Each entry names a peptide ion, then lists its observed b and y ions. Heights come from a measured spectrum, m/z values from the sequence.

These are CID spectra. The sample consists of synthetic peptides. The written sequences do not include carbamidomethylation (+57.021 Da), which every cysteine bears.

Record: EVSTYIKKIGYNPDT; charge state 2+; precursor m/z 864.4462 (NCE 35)
332.145 120 y(3)
411.224 20 b(7) 2+
446.188 60 y(4)
518.277 10 y(9) 2+
560.324 20 b(10) 2+
574.819 20 y(10) 2+
580.261 30 b(5)
641.856 60 b(11) 2+
656.351 40 y(11) 2+
666.273 30 y(6)
693.345 50 b(6)
698.877 80 b(12) 2+
706.875 120 y(12) 2+
747.404 150 b(13) 2+
750.391 140 y(13) 2+
779.357 110 y(7)
799.925 60 y(14) 2+
804.917 999 b(14) 2+
821.440 20 b(7)
907.452 220 y(8)
949.535 90 b(8)
1035.547 200 y(9)
1062.619 140 b(9)
1119.641 60 b(10)
1148.631 160 y(10)
1282.704 140 b(11)
1311.694 70 y(11)
1396.747 170 b(12)
1412.742 20 y(12)
1499.774 30 y(13)

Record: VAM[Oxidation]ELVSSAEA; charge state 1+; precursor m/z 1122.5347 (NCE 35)
447.191 10 b(4)
560.275 120 b(5)
563.267 20 y(6)
659.343 350 b(6)
676.351 10 y(7)
746.375 100 b(7)
805.394 80 y(8)
833.407 140 b(8)
904.444 490 b(9)
952.429 20 y(9)
1033.487 999 b(10)

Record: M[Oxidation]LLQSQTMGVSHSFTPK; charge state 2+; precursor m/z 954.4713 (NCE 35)
345.213 88 y(3)
374.211 209 b(3)
451.740 11 y(8) 2+
492.282 55 y(4)
502.269 88 b(4)
579.314 285 y(5)
589.301 44 b(5)
660.324 22 y(12) 2+
665.318 11 b(12) 2+
703.840 55 y(13) 2+
708.834 66 b(13) 2+
716.373 285 y(6)
717.360 154 b(6)
767.870 209 y(14) 2+
803.405 999 y(7)
818.408 99 b(7)
824.412 384 y(15) 2+
832.892 99 b(15) 2+
880.954 44 y(16) 2+
881.419 66 b(16) 2+
902.473 110 y(8)
959.495 198 y(9)
1006.470 44 b(9)
1090.535 362 y(10)
1105.538 187 b(10)
1191.583 527 y(11)
1192.570 318 b(11)
1319.641 198 y(12)
1329.629 110 b(12)
1406.673 527 y(13)
1416.661 99 b(13)
1534.732 252 y(14)
1563.729 121 b(14)
1647.816 143 y(15)
1664.777 307 b(15)

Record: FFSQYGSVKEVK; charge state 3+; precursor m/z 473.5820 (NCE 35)
246.181 70 y(2)
295.144 110 b(2)
455.256 50 y(8) 2+
519.285 20 y(9) 2+
562.801 999 y(10) 2+
587.282 70 b(10) 2+
636.335 140 y(11) 2+

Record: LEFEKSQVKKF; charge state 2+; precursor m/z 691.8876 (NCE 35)
243.134 100 b(2)
294.181 180 y(2)
367.690 20 b(6) 2+
390.202 60 b(3)
422.276 110 y(3)
432.769 30 y(7) 2+
481.253 20 b(8) 2+
497.290 30 y(8) 2+
519.245 100 b(4)
521.345 110 y(4)
545.301 150 b(9) 2+
570.824 599 y(9) 2+
609.348 999 b(10) 2+
635.346 90 y(10) 2+
647.340 140 b(5)
649.403 130 y(5)
734.372 30 b(6)
736.435 160 y(6)
862.430 60 b(7)
864.530 160 y(7)
961.499 320 b(8)
993.573 70 y(8)
1089.594 270 b(9)
1140.641 90 y(9)

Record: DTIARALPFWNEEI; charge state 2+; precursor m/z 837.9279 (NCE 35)
504.230 40 y(4)
557.304 30 b(5)
628.341 50 b(6)
673.349 10 y(11) 2+
690.309 60 y(5)
707.859 90 b(12) 2+
741.425 999 b(7)
772.381 280 b(13) 2+
780.414 10 y(13) 2+
934.430 779 y(7)
985.547 70 b(9)
1047.515 30 y(8)
1118.552 20 y(9)
1171.626 140 b(10)
1285.669 20 b(11)
1414.711 30 b(12)

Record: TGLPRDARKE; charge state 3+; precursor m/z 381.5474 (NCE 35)
148.060 20 y(1)
159.076 90 b(2)
252.150 999 y(4) 2+
272.160 90 b(3)
276.155 10 y(2)
356.193 30 b(7) 2+
369.213 80 b(4)
387.714 30 y(6) 2+
434.243 20 b(8) 2+
436.241 969 y(7) 2+
492.783 470 y(8) 2+
498.291 80 b(9) 2+
503.294 30 y(4)
521.294 699 y(9) 2+
640.341 390 b(6)